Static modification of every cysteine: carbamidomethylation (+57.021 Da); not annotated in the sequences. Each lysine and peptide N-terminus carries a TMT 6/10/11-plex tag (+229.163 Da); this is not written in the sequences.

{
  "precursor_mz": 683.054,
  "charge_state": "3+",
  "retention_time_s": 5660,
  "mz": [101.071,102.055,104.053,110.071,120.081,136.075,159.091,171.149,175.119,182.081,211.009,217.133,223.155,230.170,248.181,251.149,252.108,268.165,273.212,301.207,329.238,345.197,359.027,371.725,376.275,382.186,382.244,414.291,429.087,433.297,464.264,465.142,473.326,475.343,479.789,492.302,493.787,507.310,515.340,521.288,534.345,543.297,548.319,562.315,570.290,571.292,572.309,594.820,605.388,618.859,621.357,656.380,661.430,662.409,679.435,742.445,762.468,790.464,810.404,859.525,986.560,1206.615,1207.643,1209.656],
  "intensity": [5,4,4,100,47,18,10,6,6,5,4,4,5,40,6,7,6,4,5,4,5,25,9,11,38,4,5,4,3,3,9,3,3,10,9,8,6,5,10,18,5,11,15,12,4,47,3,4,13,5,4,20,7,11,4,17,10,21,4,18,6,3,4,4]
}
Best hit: ALTFQHNFPTWVK [99%]
Matched intensity: 50%; Cleavages seen: 11 of 12; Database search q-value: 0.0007; Source protein: Angiotensinogen (AGT, A0A8C0NFU3); Protein positions: 411-423; Precursor neutral mass: 2046.140 Da; Termini: one end was not made by the enzyme; Order taken from the database: T10-W11
Peak assignments: {"101.071": "imm. Q", "110.071": "imm. H", "120.081": "imm. F", "159.091": "imm. W", "230.170": "cleaved tag", "252.108": "HN internal", "273.212": "a1", "301.207": "b1", "376.275": "y1", "414.291": "b2", "464.264": "b6 2+", "475.343": "y2", "515.340": "b3", "521.288": "b7 2+", "594.820": "b8 2+", "662.409": "b4", "762.468": "y4", "790.464": "b5", "859.525": "y5"}

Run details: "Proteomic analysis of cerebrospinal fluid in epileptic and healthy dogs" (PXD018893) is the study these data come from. Biological source: Canis lupus familiaris. Sample conditions: material: cerebrospinal fluid. The digest was prepared with trypsin. MS used: Q Exactive Plus.